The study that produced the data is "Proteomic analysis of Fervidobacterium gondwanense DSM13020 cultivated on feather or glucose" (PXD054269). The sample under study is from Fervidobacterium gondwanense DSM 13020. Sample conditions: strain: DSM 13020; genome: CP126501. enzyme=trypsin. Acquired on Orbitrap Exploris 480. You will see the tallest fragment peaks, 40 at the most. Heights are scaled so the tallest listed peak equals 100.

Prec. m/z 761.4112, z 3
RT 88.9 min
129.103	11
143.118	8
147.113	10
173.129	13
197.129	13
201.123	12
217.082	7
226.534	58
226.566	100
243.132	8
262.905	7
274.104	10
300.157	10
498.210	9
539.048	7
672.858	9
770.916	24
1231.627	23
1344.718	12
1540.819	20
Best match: LSEGIELPVLSTTEKFDIYK - fairly confident, 90%
Modified residues: none
Elemental formula: C105H168N22O34
Theoretical neutral mass: 2281.2093 Da
Explained intensity: 42%
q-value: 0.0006
Protein: Glycogen synthase (glgA, A0A1M7T4Q8)
Residues: 61-80
Taxon: Fervidobacterium gondwanense
Residues the ladder does not order: L1-S2, E3-L7, P8-V9, S11-Y19
Identified fragments:
  129.103 y1-H2O
  147.113 y1
  173.129 a2
  201.123 b2
  274.104 int SEG
  300.157 int EGI
  672.858 y11²⁺
  770.916 y13²⁺
  1231.627 y10
  1344.718 y11
  1540.819 y13